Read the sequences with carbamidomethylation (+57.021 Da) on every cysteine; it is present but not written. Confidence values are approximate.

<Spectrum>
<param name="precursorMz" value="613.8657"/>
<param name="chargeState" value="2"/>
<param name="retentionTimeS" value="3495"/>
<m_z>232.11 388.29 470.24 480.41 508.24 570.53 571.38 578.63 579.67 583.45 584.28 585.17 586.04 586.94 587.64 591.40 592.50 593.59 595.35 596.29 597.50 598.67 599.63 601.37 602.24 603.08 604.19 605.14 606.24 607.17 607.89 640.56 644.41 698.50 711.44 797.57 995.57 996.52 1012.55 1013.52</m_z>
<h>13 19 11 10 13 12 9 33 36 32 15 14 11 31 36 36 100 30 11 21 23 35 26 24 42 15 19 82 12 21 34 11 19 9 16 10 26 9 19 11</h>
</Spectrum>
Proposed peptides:
1. [Carbamyl]-TLVLIGAQGVGR - 75%
Neutral mass: 1225.717 Da
Ions assigned:
232.11: y(2)
388.29: y(4)
470.24: b(4)
583.45: b(5)
584.28: b(5) 13C
605.14: parent-H2O(2+)
640.56: b(6)
644.41: y(7)
711.44: b(7)
995.57: b(10)
996.52: b(10) 13C

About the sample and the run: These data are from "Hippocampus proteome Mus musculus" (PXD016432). Organism of origin: Mus musculus. Cleavage enzyme: trypsin. For these measurements the instrument was Orbitrap Fusion ETD and fragmentation was done by CID. Fragment m/z values are accurate only to about 0.5.